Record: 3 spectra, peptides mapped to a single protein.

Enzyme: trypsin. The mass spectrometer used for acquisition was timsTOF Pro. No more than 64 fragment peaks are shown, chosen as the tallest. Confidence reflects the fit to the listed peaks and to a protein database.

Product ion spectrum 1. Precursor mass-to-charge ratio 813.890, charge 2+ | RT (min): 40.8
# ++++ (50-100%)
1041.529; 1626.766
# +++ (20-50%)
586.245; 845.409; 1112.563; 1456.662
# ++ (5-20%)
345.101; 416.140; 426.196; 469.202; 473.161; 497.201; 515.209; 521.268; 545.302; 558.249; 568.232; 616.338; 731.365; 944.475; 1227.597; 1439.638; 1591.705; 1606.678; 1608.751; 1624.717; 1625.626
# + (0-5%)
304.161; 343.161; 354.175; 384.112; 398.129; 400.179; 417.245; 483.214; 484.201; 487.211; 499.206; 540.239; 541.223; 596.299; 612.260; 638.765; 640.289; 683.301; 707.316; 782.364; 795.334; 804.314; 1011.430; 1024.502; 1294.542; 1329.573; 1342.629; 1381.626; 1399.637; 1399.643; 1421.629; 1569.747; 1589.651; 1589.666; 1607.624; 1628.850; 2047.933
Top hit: GIGGDDAPVNDAQLER (confidence 99%)
What each peak is: 304.16 -> y2, 417.25 -> y3, 545.30 -> y4, 616.34 -> y5, 731.37 -> y6, 845.41 -> y7, 944.48 -> y8, 1041.53 -> y9, 521.27 -> y9^2, 1112.56 -> y10, 1227.60 -> y11, 1342.63 -> y12, 1399.64 -> y13, 1456.66 -> y14, 1569.75 -> y15, 400.18 -> b5, 515.21 -> b6, 586.25 -> b7, 683.30 -> b8, 782.36 -> b9, 1011.43 -> b11, 1024.50 -> y9-17, 1381.63 -> y13-18, 1439.64 -> y14-17, 497.20 -> b6-18, 568.23 -> b7-18, 487.21 -> a6, 558.25 -> a7, 1626.77 -> precursor, 343.16 -> internal IGGD, 345.10 -> internal GGDD, 426.20 -> internal PVND

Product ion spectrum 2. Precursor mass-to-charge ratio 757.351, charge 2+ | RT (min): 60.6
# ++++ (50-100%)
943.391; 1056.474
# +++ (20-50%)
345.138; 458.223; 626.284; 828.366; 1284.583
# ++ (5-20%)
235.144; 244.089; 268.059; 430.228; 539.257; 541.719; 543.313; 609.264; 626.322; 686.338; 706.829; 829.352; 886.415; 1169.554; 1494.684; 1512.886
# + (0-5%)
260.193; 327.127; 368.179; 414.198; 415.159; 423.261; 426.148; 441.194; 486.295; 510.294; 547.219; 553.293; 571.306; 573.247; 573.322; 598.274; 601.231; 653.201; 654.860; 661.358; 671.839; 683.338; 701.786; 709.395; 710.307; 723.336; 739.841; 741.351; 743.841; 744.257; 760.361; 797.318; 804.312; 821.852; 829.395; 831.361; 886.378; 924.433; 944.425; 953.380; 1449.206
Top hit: TQDILDAMSSNYR (confidence 99%)
What each peak is: 539.26 -> y4, 626.28 -> y5, 828.37 -> y7, 943.39 -> y8, 1056.47 -> y9, 1169.55 -> y10, 1284.58 -> y11, 706.83 -> y12^2, 345.14 -> b3, 458.22 -> b4, 571.31 -> b5, 686.34 -> b6, 609.26 -> y5-17, 327.13 -> b3-18, 441.19 -> b4-17, 553.29 -> b5-18, 430.23 -> a4, 543.31 -> a5

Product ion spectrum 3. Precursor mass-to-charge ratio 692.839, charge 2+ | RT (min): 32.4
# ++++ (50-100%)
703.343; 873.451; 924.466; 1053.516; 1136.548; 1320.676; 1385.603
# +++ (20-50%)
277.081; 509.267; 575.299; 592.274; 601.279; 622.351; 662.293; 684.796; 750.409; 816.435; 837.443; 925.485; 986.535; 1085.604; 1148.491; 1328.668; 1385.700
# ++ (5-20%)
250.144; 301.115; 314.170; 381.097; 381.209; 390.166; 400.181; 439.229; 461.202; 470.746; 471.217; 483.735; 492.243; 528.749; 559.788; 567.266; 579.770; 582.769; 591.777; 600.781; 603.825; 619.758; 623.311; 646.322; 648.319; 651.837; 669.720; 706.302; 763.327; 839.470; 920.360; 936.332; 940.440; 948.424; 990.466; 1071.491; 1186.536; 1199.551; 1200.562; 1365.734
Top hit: ALM[Oxidation]ESSGALQYAK (confidence 99%)
What each peak is: 381.21 -> y3, 509.27 -> y4, 622.35 -> y5, 750.41 -> y7, 837.44 -> y8, 924.47 -> y9, 1053.52 -> y10, 1200.56 -> y11, 600.78 -> y11^2, 461.20 -> b4, 763.33 -> b8, 492.24 -> y4-17, 1136.55 -> y11-64, 591.78 -> y11-18^2, 592.27 -> y11-17^2, 648.32 -> y12-18^2, 390.17 -> internal LM[Oxidation]E

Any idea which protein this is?
Laminin subunit gamma-2 (lamc2, A0A6P6JPU8, Carassius auratus).

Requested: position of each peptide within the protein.
GIGGDDAPVNDAQLER (590-605), TQDILDAMSSNYR (941-953), ALMESSGALQYAK (1024-1036).

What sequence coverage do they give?
4% coverage, from 42 of 1140 residues.